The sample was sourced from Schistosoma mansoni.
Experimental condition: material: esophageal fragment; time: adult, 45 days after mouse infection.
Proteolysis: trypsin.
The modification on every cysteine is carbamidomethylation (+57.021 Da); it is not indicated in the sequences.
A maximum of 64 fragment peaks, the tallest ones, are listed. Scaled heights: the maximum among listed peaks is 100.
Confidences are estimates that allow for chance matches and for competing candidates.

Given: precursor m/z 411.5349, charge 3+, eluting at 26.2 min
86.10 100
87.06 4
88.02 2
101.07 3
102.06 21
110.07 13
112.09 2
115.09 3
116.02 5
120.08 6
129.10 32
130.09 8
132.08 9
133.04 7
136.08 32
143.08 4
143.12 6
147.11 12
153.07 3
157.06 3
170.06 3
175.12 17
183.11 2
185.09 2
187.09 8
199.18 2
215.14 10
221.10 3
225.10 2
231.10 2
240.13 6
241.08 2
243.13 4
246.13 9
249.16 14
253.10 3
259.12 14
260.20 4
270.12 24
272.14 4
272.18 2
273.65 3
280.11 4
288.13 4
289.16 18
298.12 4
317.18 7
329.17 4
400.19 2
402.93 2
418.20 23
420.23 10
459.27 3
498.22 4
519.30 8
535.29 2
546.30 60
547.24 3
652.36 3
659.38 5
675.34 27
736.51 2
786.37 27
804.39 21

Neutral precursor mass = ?
1231.583 Da, from (m/z − 1.00728) × 3.

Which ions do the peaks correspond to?
- 175.12: y(1)
- 289.16: y(2)
- 418.20: y(3)
- 546.30: y(4)
- 273.65: y(4)++
- 675.34: y(5)
- 804.39: y(6)
- 272.14: y(2)-NH3
- 400.19: y(3)-H2O
- 329.17: y(5)-H2O++
- 786.37: y(6)-H2O
- 298.12: b(2)-H2O
- 102.06: a(1)
- 288.13: a(2)
- 215.14: int. IE-CO
- 243.13: int. IE
- 86.10: immonium L/I
- 87.06: immonium N
- 112.09: immonium R-NH3

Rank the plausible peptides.
1. EWIEEKENR (almost certain)